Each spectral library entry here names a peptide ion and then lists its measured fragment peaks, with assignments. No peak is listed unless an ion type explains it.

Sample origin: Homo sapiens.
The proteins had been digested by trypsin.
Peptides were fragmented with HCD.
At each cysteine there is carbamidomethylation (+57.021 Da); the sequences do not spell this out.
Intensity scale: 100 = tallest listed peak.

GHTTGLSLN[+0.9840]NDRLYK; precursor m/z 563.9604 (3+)
110.072 / 32 (H immonium); 129.103 / 53 (y1-H2O); 130.087 / 46 (y1-NH3); 136.077 / 94 (Y immonium); 147.114 / 56 (y1)
159.077 / 8 (internal TG); 167.094 / 30 (a2); 173.130 / 17 (internal LS-CO); 195.089 / 100 (b2); 201.125 / 13 (internal LS)
240.136 / 6 (internal GLS-H2O); 258.146 / 18 (internal GLS); 278.125 / 6 (b3-H2O); 296.137 / 14 (b3); 310.178 / 7 (y2)
404.721 / 22 (y6++); 462.237 / 15 (y7++); 549.284 / 7 (b6-H2O); 557.955 / 10 (prec-H2O+++); 567.294 / 8 (b6)
636.313 / 13 (b7-H2O); 654.325 / 7 (b7); 697.872 / 6 (y12++); 748.398 / 7 (y13++); 748.900 / 8 (y13++ 13C)
749.391 / 9 (b8-H2O); 808.437 / 16 (y6); 923.463 / 35 (y7); 1123.586 / 7 (y9)
Reliability: 0.99

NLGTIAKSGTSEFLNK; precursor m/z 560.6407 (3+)
102.056 / 8 (E immonium); 120.082 / 44 (F immonium); 129.103 / 65 (y1-H2O); 130.087 / 16 (y1-NH3); 147.114 / 24 (y1)
159.077 / 5 (internal GT); 171.114 / 4 (internal LG); 187.145 / 5 (internal TI-CO); 200.140 / 100 (a2); 211.108 / 5 (b2-NH3)
215.140 / 5 (internal TI); 228.136 / 25 (b2); 244.130 / 5 (y2-NH3); 254.151 / 16 (internal LGT-H2O); 261.158 / 19 (y2)
272.161 / 7 (internal LGT); 343.200 / 4 (internal GTIA); 374.243 / 6 (y3); 521.315 / 5 (y4); 555.796 / 6 (y10++)
591.318 / 5 (y11++); 650.348 / 3 (y5); 717.887 / 6 (y14-H2O++); 718.390 / 8 (y14-H2O++ 13C); 726.893 / 15 (y14++)
737.385 / 4 (y6); 895.461 / 6 (y8); 982.489 / 15 (y9); 1110.586 / 5 (y10)
Reliability: 0.99

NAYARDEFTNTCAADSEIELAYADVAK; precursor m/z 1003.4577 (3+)
218.149 / 34 (y2); 317.219 / 22 (y3); 349.154 / 31 (b3); 418.139 / 18 (internal CAAD); 432.244 / 30 (y4)
503.283 / 61 (y5); 649.321 / 41 (y6-NH3); 666.345 / 78 (y6); 737.386 / 97 (y7); 820.363 / 51 (b7)
850.468 / 65 (y8); 967.423 / 61 (b8); 979.513 / 100 (y9); 1068.479 / 49 (b9); 1092.604 / 60 (y10)
1182.520 / 41 (b10); 1283.552 / 27 (b11); 1308.668 / 36 (y12); 1423.699 / 35 (y13)
Reliability: 0.99

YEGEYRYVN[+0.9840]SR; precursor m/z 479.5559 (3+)
102.056 / 3 (E immonium); 112.088 / 1 (R-NH3 immonium); 136.077 / 100 (Y immonium); 158.093 / 3 (y1-NH3); 159.077 / 1 (internal EG-CO)
175.120 / 5 (y1); 187.072 / 1 (internal EG); 244.143 / 1 (y2-H2O); 245.126 / 3 (y2-NH3); 262.152 / 59 (y2)
265.120 / 24 (a2); 293.115 / 6 (b2); 360.151 / 1 (y3-NH3); 377.180 / 5 (y3); 563.771 / 1 (y9-H2O++)
572.776 / 22 (y9++); 628.292 / 2 (y10-H2O++); 628.792 / 3 (y10-H2O++ 13C); 637.297 / 10 (y10++); 639.315 / 2 (y5)
Reliability: 0.99

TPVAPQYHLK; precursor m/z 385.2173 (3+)
84.045 / 45 (Q-NH3 immonium); 84.081 / 89 (K-NH3 immonium); 86.097 / 100 (L/I immonium); 101.071 / 17 (Q immonium); 110.072 / 32 (H immonium)
129.102 / 80 (y1-H2O); 130.087 / 42 (y1-NH3); 136.076 / 26 (Y immonium); 147.113 / 56 (y1); 171.113 / 31 (a2)
199.108 / 12 (b2); 260.197 / 8 (y2); 268.165 / 12 (internal PVA); 369.214 / 9 (b4); 397.258 / 12 (y3)
560.319 / 15 (y4); 671.352 / 7 (y5-NH3); 785.426 / 19 (y6); 856.464 / 8 (y7)
Reliability: 0.99